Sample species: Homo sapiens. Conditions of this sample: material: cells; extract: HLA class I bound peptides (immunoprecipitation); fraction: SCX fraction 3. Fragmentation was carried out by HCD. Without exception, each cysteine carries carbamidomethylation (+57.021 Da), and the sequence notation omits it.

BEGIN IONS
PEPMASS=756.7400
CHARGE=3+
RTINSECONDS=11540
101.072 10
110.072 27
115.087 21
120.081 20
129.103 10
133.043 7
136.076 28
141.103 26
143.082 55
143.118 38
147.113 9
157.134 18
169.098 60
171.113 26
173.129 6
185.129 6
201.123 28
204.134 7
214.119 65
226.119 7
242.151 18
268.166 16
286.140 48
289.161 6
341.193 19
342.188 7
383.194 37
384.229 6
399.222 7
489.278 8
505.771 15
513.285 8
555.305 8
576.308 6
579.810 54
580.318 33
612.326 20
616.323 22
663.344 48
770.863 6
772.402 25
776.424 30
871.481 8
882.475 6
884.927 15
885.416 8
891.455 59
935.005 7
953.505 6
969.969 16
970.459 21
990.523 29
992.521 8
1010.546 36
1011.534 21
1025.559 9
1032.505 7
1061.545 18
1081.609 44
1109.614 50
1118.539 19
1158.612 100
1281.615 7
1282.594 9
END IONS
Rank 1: GLDLGGRGGVQVPAVDISSSLGGR picked at isotope +1
Probability correct: 0.90
Modifications: none | Chemical formula: C95H163N31O33 | Bond coverage: 14 of 23 | Source protein: Neuroblast differentiation-associated protein AHNAK (AHNAK, Q09666) | Measured neutral mass: 2267.198 Da (M+1 peak)
Matched peaks: immonium Q = 101.072, PA-CO internal = 141.103, a2 = 143.118, PA internal = 169.098, b2 = 171.113, IS-CO internal = 173.129, IS internal = 201.123, GGV internal = 214.119, VPA internal = 268.166, b3 = 286.140, y3 = 289.161, PAVD internal = 383.194, b4 = 399.222, y5 = 489.278, b11++ = 505.771, b12++ = 555.305, y6 = 576.308, y12++ = 579.810, y7 = 663.344, y8 = 776.424, b10 = 882.475, y9 = 891.455, y20++ = 935.005, y10 = 990.523, b11-H2O = 992.521, b11 = 1010.546, y11 = 1061.545, a12 = 1081.609, b12 = 1109.614, y12 = 1158.612